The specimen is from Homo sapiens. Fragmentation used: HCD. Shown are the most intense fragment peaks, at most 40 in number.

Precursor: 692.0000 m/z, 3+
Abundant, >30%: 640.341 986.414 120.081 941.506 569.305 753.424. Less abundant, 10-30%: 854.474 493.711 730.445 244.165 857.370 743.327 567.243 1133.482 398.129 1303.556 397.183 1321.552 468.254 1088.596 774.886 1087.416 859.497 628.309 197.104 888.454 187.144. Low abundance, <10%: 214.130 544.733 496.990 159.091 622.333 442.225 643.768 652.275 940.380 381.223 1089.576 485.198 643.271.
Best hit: GRPMWDNEFSTIATSHPK
Assignment confidence: 0.99
Backbone bonds with an ion: 14 of 17
Source protein: NADPH oxidase 1 (NOX1, Q9Y5S8)
Position in protein: 506-523
Observed mass: 2072.978 Da
Order not fixed by the main ion series: G1-R2, P3-M4, P17-K18
Peak labels:
ion	m/z
y6	640.341
b8	986.414
imm(F)	120.081
y9	941.506
y5	569.305
y7	753.424
y8	854.474
b8++	493.711
y2	244.165
b7	857.370
b6	743.327
b9++	567.243
b9	1133.482
b11-H2O	1303.556
internal ATSH	397.183
b11	1321.552
y4	468.254
b5	628.309
b2-NH3	197.104
b2	214.130
imm(W)	159.091
y6-H2O	622.333
b4	442.225
b11-H2O++	652.275
y3	381.223
b8-NH3++	485.198